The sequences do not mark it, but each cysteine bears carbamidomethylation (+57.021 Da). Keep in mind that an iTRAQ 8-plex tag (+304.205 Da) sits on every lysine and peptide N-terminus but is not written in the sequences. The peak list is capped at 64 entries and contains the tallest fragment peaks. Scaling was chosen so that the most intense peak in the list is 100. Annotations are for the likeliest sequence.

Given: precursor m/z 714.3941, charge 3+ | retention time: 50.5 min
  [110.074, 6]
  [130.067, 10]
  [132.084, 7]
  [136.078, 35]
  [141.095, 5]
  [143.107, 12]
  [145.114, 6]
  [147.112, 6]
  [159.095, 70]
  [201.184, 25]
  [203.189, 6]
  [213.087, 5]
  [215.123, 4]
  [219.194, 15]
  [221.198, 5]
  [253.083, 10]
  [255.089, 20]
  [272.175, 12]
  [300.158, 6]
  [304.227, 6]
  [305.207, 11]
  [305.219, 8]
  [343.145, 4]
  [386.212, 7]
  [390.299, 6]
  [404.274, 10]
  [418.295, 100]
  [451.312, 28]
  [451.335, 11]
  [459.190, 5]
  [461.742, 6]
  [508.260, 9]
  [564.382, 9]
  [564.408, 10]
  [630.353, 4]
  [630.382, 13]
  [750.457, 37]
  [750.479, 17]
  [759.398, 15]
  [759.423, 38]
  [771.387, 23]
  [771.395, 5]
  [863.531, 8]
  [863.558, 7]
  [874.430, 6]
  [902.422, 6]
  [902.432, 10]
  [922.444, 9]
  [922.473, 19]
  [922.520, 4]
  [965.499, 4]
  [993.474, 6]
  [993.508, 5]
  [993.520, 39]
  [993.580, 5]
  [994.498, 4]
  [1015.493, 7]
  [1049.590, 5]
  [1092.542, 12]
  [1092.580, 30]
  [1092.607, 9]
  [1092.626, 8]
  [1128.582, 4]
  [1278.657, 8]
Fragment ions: 136.078 imm(Y); 213.087 int PD; 390.299 a1; 418.295 b1; 451.312 y1; 564.408 y2; 630.382 b3; 750.457 y4; 759.423 b4; 863.558 y5; 922.473 b5; 993.520 b6; 1092.580 b7; 1278.657 b8
Assignment: LPDEYAVWLGEIK
Conf.: confident
Other contenders: -
Chemical formula: C87[13C]14H157N21[15N]2O27; Calculated mass: 2140.2030 Da; Error: -19.8 ppm; Bonds covered: 10 of 12; Taxon: Arachis hypogaea; Neutral mass: 2140.160 Da; Residues the ladder does not order: P2-D3, G10-E11

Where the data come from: Source organism: Arachis hypogaea. Recorded for this sample: run type: fraction series; material: shell; extract: high-pH reversed-phase peptide fraction; itraq channels: mixed treatment conditions. Proteins were cut into peptides with trypsin. Data acquired on TripleTOF 5600.